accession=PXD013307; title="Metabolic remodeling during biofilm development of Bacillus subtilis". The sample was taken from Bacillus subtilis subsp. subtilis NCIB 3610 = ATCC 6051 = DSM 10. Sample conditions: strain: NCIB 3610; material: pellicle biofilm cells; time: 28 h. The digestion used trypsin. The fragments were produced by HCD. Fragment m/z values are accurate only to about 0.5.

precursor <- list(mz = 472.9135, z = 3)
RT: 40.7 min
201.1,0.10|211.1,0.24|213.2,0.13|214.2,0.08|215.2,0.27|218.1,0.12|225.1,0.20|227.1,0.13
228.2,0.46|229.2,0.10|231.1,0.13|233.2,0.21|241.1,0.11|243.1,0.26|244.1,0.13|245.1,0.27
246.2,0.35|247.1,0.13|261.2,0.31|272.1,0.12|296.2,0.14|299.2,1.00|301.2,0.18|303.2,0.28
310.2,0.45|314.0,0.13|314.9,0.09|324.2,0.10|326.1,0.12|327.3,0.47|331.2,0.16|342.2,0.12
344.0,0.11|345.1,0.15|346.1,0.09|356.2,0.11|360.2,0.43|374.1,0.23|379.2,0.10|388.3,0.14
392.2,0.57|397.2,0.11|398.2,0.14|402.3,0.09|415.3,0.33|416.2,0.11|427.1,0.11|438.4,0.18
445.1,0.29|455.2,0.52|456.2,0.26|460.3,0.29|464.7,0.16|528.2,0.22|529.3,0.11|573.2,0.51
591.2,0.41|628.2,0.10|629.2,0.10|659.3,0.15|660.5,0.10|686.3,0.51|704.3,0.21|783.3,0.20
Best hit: PLVSMTEMLNT[Dehydrated]AK
Match confidence: 0.40
Peak assignments: 310.2 b3, 591.2 b11-H2O^2+, 415.3 y4, 445.1 y8^2+ or b8^2+, 211.1 b2, 528.2 b5 or y5, 301.2 y3, 659.3 y6, 398.2 y4-NH3, 218.1 y2, 416.2 y4 iso1, 397.2 b4, 379.2 b4-H2O